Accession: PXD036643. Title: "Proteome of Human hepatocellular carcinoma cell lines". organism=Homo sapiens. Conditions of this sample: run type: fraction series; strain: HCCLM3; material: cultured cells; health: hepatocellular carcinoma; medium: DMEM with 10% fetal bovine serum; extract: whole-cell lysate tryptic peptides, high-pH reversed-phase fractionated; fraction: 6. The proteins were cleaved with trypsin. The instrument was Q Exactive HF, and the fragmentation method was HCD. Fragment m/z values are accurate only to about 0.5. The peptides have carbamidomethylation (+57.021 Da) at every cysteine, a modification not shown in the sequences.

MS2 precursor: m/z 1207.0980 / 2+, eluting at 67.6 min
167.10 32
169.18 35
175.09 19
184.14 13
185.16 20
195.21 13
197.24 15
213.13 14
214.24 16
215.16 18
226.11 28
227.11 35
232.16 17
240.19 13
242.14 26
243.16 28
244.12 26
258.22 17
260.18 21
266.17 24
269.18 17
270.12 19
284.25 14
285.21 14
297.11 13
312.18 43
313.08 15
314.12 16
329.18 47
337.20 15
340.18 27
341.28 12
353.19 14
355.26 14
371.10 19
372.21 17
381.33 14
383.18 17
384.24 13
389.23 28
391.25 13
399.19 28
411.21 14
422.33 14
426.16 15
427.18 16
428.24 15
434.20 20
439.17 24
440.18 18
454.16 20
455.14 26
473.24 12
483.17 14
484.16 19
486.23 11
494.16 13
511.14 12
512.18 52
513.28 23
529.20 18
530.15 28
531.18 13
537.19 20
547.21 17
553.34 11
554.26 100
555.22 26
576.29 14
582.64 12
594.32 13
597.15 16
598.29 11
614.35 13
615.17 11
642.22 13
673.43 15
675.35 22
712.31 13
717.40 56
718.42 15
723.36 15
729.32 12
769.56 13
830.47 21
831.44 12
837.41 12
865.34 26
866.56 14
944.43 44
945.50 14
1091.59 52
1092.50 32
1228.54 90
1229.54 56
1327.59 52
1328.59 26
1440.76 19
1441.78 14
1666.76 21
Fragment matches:
y1	175.09
y3	329.18
y5	554.26
y6	717.40
y7	830.47
y8	944.43
y9	1091.59
y10	1228.54
y11	1327.59
y12	1440.76
y14	1666.76
b2	260.18
b3	389.23
b5	547.21
y2-NH3	215.16
y3-NH3	312.18
y4-H2O	439.17
b2-H2O	242.14
b2-NH3	243.16
b3-H2O	371.10
b4-NH3	473.24
b5-H2O	529.20
b5-NH3	530.15
b6-H2O	642.22
b7-H2O	729.32
y2 or a2	232.16
b5-NH3 iso1	531.18
y5 iso1	555.22
y6 iso1	718.42
y7 iso1	831.44
y9 iso1	1092.50
y10 iso1	1229.54
y11 iso1	1328.59
y12 iso1	1441.78
Putative IDs: {"QMETGLSPEIVHFNLYPQPGR": "secure, 99%"}
Chemical formula: C108H165N29O32S | Theoretical neutral mass: 2412.1896 Da | Mass error: -3.4 ppm | Explained intensity: 47% | From protein: Endoplasmic reticulum mannosyl-oligosaccharide 1,2-alpha-mannosidase (MAN1B1, Q9UKM7) | Residues: 562-582 | Organism: Homo sapiens | Neutral mass: 2412.181 Da | Order taken from the database: Q1-M2, T4-G5, L6-S7, P8-E9, P17-Q18, P19-G20